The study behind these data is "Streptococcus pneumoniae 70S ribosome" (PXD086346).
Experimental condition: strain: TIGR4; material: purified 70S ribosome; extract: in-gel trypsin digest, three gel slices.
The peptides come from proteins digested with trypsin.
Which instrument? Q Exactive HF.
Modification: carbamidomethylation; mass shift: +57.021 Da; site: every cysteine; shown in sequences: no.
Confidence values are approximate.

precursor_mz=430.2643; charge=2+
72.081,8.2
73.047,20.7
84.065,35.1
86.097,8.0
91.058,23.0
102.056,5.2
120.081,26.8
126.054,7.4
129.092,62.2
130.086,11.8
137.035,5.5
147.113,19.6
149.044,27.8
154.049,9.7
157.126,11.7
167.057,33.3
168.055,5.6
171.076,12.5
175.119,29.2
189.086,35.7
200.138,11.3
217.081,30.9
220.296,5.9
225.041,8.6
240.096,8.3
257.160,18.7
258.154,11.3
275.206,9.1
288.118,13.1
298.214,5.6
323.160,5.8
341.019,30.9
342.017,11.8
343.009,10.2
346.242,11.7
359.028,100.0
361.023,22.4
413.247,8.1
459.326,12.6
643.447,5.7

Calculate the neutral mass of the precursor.
First m/z − 1.00728, then × 2: 858.514 Da.

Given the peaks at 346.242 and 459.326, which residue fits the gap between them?
Gap of 113.084 observed, consistent with residue mass 113.084 for leucine or isoleucine (L/I).

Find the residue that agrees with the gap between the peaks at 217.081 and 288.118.
Peak-to-peak difference 71.037; matches alanine (A), residue mass 71.037.

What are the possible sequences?
- SEAIIAKK: confident

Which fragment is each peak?
147.113 is y1; 275.206 is y2; 346.242 is y3; 459.326 is y4; 643.447 is y6; 217.081 is b2; 288.118 is b3; 130.086 is y1-17; 189.086 is a2; 86.097 is L/I immonium; 102.056 is E immonium

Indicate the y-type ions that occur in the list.
y1, y2, y3, y4 and y6.

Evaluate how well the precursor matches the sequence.
The calculated value is m/z 430.2660, and the resulting error is -4.0 ppm.